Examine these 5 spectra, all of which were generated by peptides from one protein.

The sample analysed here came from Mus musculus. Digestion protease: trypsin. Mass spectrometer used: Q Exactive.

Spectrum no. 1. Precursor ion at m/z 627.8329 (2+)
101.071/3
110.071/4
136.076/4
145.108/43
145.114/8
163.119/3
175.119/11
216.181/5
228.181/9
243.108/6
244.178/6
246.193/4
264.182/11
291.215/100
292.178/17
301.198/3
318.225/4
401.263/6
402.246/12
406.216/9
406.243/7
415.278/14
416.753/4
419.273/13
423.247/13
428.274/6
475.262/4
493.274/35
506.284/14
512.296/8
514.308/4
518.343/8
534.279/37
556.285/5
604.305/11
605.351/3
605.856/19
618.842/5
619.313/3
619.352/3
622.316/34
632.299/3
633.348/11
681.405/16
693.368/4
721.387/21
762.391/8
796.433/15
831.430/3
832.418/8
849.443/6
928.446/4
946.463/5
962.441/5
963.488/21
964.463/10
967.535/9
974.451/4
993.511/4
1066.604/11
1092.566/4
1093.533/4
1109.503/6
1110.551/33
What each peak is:
291.22: y1 +K[iTRAQ4plex]
406.24: y2 +D
493.27: y3 +S
622.32: y4 +E
721.39: y5 +V
849.44: y6 +Q
963.49: y7 +N
292.18: b1 +[iTRAQ4plex]-F
534.28: b3 +NQ
633.35: b4 +V
762.39: b5 +E
475.26: y3-H2O
604.31: y4-H2O
831.43: y6-H2O
832.42: y6-NH3
946.46: y7-NH3
264.18: a1
506.28: a3
605.35: a4
619.31: precursor-NH3(2+)
243.11: int. NQ
101.07: imm(Q)
145.11: cleaved tag
Best hit: [iTRAQ4plex]-FNQVESDK[iTRAQ4plex] (confident, 99%)

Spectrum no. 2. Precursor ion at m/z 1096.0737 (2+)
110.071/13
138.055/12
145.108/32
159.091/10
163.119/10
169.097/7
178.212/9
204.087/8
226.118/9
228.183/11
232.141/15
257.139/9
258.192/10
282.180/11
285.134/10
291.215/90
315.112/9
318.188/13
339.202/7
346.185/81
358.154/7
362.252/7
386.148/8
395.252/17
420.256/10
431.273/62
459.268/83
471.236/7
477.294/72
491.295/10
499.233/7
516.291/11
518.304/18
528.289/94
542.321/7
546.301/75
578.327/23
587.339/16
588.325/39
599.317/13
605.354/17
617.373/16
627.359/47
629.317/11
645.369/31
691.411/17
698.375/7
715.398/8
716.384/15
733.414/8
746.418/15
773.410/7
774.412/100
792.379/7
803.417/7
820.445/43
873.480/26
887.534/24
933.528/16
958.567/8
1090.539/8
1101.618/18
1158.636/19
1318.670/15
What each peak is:
291.22: y1 +K[iTRAQ4plex]
477.29: y2 +W
605.35: y3 +Q
733.41: y4 +Q
820.45: y5 +S
933.53: y6 +L
1101.62: y8 +PA
1158.64: y9 +G
1318.67: y10 +C[Carbamidomethyl]
232.14: b1 +[iTRAQ4plex]-S
346.19: b3 +GG
459.27: b4 +L
546.30: b5 +S
645.37: b6 +V
774.41: b7 +E
873.48: b8 +V
1090.54: b10 +C[Carbamidomethyl]G
587.34: y3-H2O
588.33: y3-NH3
715.40: y4-H2O
716.38: y4-NH3
803.42: y5-NH3
528.29: b5-H2O
627.36: b6-H2O
318.19: a3
431.27: a4
518.30: a5
617.37: a6
746.42: a7
169.10: int. PA
226.12: int. GPA
282.18: int. PAL
315.11: int. C[Carbamidomethyl]GP
339.20: int. GPAL
386.15: int. C[Carbamidomethyl]GPA
159.09: imm(W)
145.11: cleaved tag
Best hit: [iTRAQ4plex]-SGGLSVEVC[Carbamidomethyl]GPALSQQWK[iTRAQ4plex] (confident, 99%)

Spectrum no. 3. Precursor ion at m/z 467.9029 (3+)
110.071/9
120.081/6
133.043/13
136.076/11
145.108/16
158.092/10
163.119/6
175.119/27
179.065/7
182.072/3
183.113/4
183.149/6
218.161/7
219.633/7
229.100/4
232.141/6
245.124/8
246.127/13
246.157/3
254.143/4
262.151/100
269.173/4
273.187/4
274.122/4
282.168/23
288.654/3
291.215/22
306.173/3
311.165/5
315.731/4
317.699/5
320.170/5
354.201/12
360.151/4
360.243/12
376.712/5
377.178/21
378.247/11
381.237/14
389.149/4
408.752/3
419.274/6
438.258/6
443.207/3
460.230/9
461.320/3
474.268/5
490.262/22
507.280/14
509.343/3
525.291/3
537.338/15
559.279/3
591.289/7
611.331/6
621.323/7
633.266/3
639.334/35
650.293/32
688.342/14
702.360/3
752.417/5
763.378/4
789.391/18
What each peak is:
175.12: y1 +R
262.15: y2 +S
377.18: y3 +D
490.26: y4 +L
650.29: y5 +C[Carbamidomethyl]
763.38: y6 +L
282.17: b1 +[iTRAQ4plex]-H
381.24: b2 +V
438.26: b3 +G
219.63: b3(2+)
525.29: b4 +S
639.33: b5 +N
320.17: b5(2+)
752.42: b6 +L
376.71: b6(2+)
158.09: y1-NH3
245.12: y2-NH3
360.15: y3-NH3
633.27: y5-NH3
507.28: b4-H2O
254.14: b4-H2O(2+)
621.32: b5-H2O
311.17: b5-H2O(2+)
246.13: int. LC[Carbamidomethyl]-CO
274.12: int. LC[Carbamidomethyl]
389.15: int. C[Carbamidomethyl]LD
110.07: imm(H)
133.04: imm(C(cam))
145.11: cleaved tag
Best hit: [iTRAQ4plex]-HVGSNLC[Carbamidomethyl]LDSR (confident, 99%)

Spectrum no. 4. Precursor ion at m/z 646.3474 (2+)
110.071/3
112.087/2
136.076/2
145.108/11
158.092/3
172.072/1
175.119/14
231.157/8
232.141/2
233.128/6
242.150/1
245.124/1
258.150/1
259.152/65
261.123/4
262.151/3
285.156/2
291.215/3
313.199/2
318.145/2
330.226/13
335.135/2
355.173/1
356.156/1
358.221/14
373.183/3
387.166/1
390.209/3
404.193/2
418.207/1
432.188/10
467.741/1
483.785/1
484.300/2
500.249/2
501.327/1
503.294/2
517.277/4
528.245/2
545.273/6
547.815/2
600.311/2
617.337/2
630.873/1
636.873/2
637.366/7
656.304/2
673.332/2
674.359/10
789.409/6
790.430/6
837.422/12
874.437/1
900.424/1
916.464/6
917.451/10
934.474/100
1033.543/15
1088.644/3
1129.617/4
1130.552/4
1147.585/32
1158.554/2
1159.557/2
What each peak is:
175.12: y1 +R
262.15: y2 +S
390.21: y3 +Q
503.29: y4 +I
617.34: y5 +N
674.36: y6 +G
837.42: y7 +Y
934.47: y8 +P
467.74: y8(2+)
1033.54: y9 +V
517.28: y9(2+)
259.15: b1 +[iTRAQ4plex]-N
358.22: b2 +V
789.41: b6
158.09: y1-NH3
245.12: y2-NH3
373.18: y3-NH3
600.31: y5-NH3
916.46: y8-H2O
917.45: y8-NH3
231.16: a1
330.23: a2
172.07: int. GN
233.13: int. PY-CO
242.15: int. IQ
261.12: int. PY
285.16: int. GNI
318.15: int. PYG
335.14: int. YGN
432.19: int. PYGN
545.27: int. PYGNI
673.33: int. PYGNIQ
112.09: imm(R-NH3)
136.08: imm(Y)
145.11: cleaved tag
Best hit: [iTRAQ4plex]-NVPYGNIQSR (confident, 99%)

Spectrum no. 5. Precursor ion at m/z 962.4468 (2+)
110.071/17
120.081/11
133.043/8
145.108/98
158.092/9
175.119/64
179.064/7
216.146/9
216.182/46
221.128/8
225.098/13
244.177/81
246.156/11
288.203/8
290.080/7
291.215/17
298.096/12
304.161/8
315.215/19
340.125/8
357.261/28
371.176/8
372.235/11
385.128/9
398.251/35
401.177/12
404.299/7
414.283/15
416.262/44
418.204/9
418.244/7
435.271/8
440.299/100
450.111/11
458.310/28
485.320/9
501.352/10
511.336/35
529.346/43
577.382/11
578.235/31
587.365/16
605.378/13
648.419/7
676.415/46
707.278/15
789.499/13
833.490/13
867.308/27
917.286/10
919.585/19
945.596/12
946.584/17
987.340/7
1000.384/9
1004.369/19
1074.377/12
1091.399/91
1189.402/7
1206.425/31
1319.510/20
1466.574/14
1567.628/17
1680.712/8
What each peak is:
175.12: y1 +R
304.16: y2 +E
418.20: y3 +N
578.24: y4 +C[Carbamidomethyl]
707.28: y5 +E
867.31: y6 +C[Carbamidomethyl]
1004.37: y7 +H
1091.40: y8 +S
1206.43: y9 +D
1319.51: y10 +L
1466.57: y11 +F
1567.63: y12 +T
1680.71: y13 +L
244.18: b1 +[iTRAQ4plex]-V
357.26: b2 +L
458.31: b3 +T
605.38: b4 +F
833.49: b6 +LD
158.09: y1-NH3
401.18: y3-NH3
987.34: y7-NH3
1074.38: y8-NH3
1189.40: y9-NH3
440.30: b3-H2O
587.37: b4-H2O
216.18: a1
577.38: a4
225.10: int. SH
290.08: int. C[Carbamidomethyl]E
298.10: int. HC[Carbamidomethyl]
340.13: int. DSH
385.13: int. SHC[Carbamidomethyl]
450.11: int. C[Carbamidomethyl]EC[Carbamidomethyl]
110.07: imm(H)
120.08: imm(F)
133.04: imm(C(cam))
145.11: cleaved tag
Best hit: [iTRAQ4plex]-VLTFLDSHC[Carbamidomethyl]EC[Carbamidomethyl]NER (confident, 99%)

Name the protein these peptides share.
Polypeptide N-acetylgalactosaminyltransferase 2 (Galnt2, Q6PB93).

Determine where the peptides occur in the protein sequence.
FNQVESDK (103-110), VLTFLDSHCECNER (218-231), NVPYGNIQSR (404-413), HVGSNLCLDSR (532-542), SGGLSVEVCGPALSQQWK (546-563).

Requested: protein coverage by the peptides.
Of 570 residues, they cover 61 (11%).